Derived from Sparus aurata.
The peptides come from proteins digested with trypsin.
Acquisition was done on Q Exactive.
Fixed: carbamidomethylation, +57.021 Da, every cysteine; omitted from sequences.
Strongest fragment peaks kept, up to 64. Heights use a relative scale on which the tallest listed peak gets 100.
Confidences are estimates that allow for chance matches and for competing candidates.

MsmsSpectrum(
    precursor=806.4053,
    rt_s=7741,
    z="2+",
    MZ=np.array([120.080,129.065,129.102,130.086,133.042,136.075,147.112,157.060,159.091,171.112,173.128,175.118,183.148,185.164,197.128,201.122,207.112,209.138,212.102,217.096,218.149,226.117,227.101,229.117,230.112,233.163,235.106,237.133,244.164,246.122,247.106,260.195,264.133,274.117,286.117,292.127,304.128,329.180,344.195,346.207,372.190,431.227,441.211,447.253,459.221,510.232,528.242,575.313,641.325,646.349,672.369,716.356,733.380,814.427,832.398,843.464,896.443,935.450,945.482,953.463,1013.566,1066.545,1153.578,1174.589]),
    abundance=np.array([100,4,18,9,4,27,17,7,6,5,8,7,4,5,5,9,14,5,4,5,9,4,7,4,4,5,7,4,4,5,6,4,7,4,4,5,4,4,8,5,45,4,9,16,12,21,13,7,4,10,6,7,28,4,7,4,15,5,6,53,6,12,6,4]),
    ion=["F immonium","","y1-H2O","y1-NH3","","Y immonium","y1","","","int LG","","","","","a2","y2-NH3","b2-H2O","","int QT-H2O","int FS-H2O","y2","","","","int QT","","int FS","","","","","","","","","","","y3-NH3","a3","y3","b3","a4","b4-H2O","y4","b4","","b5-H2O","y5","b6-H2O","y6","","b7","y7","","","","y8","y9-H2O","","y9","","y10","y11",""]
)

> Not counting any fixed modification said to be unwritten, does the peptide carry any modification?
The answer is yes: cyclisation to pyroglutamate on the N-terminus.

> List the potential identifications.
{"[-17.0265]-QLFSSLGYSAQTQAK": "99%"}